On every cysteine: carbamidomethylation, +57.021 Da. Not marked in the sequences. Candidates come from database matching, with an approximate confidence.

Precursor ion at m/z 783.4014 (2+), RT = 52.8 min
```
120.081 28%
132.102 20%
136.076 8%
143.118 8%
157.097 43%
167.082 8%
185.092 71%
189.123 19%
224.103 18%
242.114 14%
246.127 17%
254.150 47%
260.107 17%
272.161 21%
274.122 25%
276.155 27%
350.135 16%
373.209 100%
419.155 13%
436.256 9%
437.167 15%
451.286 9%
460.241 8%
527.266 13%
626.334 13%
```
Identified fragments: y4 373.209, SP internal 185.092, b3-H2O 254.150, SP-CO internal 157.097, immonium F 120.081, y3 276.155, CL internal 274.122, b3 272.161, y1 132.102, y2 189.123, PSG-H2O internal 224.103, VC internal 260.107, CL-CO internal 246.127, SDF internal 350.135, SDFS internal 437.167, PSG internal 242.114, b6-H2O 626.334, SP-H2O internal 167.082, y5 460.241
Hits: {"ATVVCLISDFSPSGL": "fairly high, 90%"}
Mods: only the fixed ones
Molecular formula: C69H112N16O23S
Mass error: +4.8 ppm
Intensity explained: 90%
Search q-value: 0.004
Termini: one end was not made by the enzyme
Residues whose order the peaks leave open: A1-V3, V4-F10

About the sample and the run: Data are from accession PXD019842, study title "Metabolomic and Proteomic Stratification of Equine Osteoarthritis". This sample is of Equus caballus origin. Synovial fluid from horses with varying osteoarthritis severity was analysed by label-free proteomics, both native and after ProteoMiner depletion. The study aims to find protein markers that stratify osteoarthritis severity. Experimental condition: material: synovial fluid; extract: native (no depletion). Digestion enzyme: trypsin. Measurements were performed with Q Exactive as the instrument.